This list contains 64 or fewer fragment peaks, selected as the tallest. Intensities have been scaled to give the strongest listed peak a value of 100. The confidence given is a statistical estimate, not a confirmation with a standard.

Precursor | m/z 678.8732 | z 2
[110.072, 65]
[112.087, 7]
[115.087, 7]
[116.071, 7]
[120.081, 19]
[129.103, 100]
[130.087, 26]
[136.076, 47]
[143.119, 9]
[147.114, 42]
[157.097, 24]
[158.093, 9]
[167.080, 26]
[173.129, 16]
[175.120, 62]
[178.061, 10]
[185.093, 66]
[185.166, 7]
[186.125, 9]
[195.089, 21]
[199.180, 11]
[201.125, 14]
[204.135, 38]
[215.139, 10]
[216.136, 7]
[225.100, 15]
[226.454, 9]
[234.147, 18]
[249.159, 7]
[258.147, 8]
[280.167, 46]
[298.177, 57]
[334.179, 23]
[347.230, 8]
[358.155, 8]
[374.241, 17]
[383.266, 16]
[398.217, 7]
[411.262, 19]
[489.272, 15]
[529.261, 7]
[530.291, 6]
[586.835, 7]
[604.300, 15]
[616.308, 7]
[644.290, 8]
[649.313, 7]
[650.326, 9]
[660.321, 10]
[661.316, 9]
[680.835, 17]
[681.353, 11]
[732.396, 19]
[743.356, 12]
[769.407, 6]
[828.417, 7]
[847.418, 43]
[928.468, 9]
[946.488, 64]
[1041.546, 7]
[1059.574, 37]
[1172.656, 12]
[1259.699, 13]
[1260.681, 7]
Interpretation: PSIIVDKDDGLGK
ID confidence: high, 99%
Mods: none
Precursor error: +1.6 ppm
Intensity explained: 59%
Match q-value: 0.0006
Residues whose order the peaks leave open: G10-L11
Marked peaks: 147.114 [y(1)]; 204.135 [y(2)]; 374.241 [y(4)]; 489.272 [y(5)]; 604.300 [y(6)]; 732.396 [y(7)]; 847.418 [y(8)]; 946.488 [y(9)]; 1059.574 [y(10)]; 530.291 [y(10)++]; 1172.656 [y(11)]; 586.835 [y(11)++]; 1259.699 [y(12)]; 185.093 [b(2)]; 298.177 [b(3)]; 411.262 [b(4)]; 129.103 [y(1)-H2O]; 130.087 [y(1)-NH3]; 186.125 [y(2)-H2O]; 167.080 [b(2)-H2O]; 280.167 [b(3)-H2O]; 157.097 [a(2)]; 383.266 [a(4)]; 173.129 [internal SI-CO]; 201.125 [internal SI]

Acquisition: Protein cleavage by trypsin. The method of fragmentation was HCD.